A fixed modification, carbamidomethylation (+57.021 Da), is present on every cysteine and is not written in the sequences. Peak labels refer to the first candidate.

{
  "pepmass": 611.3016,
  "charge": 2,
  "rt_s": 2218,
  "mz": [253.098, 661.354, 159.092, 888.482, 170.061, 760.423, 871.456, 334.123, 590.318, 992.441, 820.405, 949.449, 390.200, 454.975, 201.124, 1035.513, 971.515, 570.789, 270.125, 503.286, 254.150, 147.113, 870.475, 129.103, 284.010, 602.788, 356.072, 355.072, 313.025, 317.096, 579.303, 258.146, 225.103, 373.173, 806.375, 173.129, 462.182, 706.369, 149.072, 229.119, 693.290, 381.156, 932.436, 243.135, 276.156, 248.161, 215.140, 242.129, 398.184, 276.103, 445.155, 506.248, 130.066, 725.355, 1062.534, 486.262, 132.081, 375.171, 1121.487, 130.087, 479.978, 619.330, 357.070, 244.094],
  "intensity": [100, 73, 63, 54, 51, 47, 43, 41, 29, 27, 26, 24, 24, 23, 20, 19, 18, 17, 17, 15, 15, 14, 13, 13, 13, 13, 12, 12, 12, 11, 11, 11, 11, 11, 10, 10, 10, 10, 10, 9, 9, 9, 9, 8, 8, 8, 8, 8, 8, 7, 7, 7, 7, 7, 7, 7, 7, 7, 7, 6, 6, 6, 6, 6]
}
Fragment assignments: 147.113 is y1 +K | 276.156 is y2 +E | 390.200 is y3 +N | 503.286 is y4 +L | 590.318 is y5 +S | 661.354 is y6 +A | 760.423 is y7 +V | 888.482 is y8 +Q | 1035.513 is y9 +M(ox) | 334.123 is b2 +WM(ox) | 462.182 is b3 +Q | 129.103 is y1-H2O | 130.087 is y1-NH3 | 258.146 is y2-H2O | 373.173 is y3-NH3 | 486.262 is y4-NH3 | 870.475 is y8-H2O | 871.456 is y8-NH3 | 971.515 is y9-CH4SO | 270.125 is b2-CH4SO | 398.184 is b3-CH4SO | 445.155 is b3-NH3 | 579.303 is p-CH4SO++ | 602.788 is p-NH3++ | 173.129 is internal-SL-CO | 201.124 is internal-SL | 244.094 is internal-NE | 276.103 is internal-M(ox)Q | 375.171 is internal-M(ox)QV | 159.092 is imm. W
What it could be:
1. WM(ox)QVASLNEK (99%)
Chemical formula: C53H84N14O17S
Monoisotopic mass: 1220.5860 Da
Bond coverage: 9 of 9

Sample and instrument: The sample was taken from Homo sapiens. Digestion protease: trypsin. Fragmentation | HCD.